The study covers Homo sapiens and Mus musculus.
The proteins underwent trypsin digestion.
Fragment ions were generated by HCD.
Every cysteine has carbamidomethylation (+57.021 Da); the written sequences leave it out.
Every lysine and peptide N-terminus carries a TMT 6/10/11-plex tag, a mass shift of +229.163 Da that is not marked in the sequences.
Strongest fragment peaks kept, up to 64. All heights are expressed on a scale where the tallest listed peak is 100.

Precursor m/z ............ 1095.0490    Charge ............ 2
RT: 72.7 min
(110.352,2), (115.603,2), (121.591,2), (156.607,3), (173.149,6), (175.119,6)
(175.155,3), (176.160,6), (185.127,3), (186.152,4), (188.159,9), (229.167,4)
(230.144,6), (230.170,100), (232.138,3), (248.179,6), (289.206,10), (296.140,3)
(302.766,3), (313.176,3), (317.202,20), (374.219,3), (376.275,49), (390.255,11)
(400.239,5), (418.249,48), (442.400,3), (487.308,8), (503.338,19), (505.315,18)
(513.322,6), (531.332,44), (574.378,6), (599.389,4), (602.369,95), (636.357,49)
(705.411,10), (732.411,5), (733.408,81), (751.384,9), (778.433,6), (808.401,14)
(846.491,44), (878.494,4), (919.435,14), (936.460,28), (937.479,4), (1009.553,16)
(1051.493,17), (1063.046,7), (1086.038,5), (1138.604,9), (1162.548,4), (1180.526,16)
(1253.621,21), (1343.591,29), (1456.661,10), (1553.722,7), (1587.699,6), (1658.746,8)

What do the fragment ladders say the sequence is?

A neutral mass of 2188.083 Da follows from the precursor at m/z 1095.0490 with charge 2+.

The y series goes from the C-terminus, and its starting value is water plus a proton (19.018):
y1 376.275: +357.257 = K(+229.16)
y2 505.315: +129.040 = E
y3 636.357: +131.042 = M
y4 751.384: +115.027 = D
y5 808.401: +57.017 = G
y6 936.460: +128.059 = Q
y7 1051.493: +115.033 = D
y8 1180.526: +129.033 = E
y9 1343.591: +163.065 = Y
y10 1456.661: +113.070 = L/I
y11 1587.699: +131.038 = M
y12 1658.746: +71.047 = A
Gap between the last y ion and the whole peptide (MH+): 530.34 = a gap of unknown composition

Start at 1.007 (a proton) and follow the b series from the N-terminus:
b1 317.202: +316.195 = S with the terminal +229.16
b2 418.249: +101.047 = T
b3 531.332: +113.083 = L/I
b4 602.369: +71.037 = A
b5 733.408: +131.039 = M
b6 846.491: +113.083 = L/I
b7 1009.553: +163.062 = Y
b8 1138.604: +129.051 = E
b9 1253.621: +115.017 = D
b? 1553.722: +300.101 = a gap of unknown composition
How far from the last b ion to MH+ minus water? 617.36 = a gap of unknown composition

The sequence assigned to this spectrum is STLAMIYEDQGDMEK, and its computed mass is 2188.080 Da. The ladders do not distinguish L from I.

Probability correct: 99%
Peak assignments: 185.127: internal-LA, 230.170: intact tag, 289.206: a1, 317.202: b1, 376.275: y1, 390.255: a2, 400.239: b2-H2O, 418.249: b2, 487.308: y2-H2O, 503.338: a3, 505.315: y2, 513.322: b3-H2O, 531.332: b3, 574.378: a4, 602.369: b4, 636.357: y3, 705.411: a5, 733.408: b5, 751.384: y4, 808.401: y5, 846.491: b6, 919.435: y6-NH3, 936.460: y6, 1009.553: b7, 1051.493: y7, 1086.038: precursor-H2O^2, 1138.604: b8, 1180.526: y8, 1253.621: b9, 1343.591: y9, 1456.661: y10, 1553.722: b12, 1587.699: y11, 1658.746: y12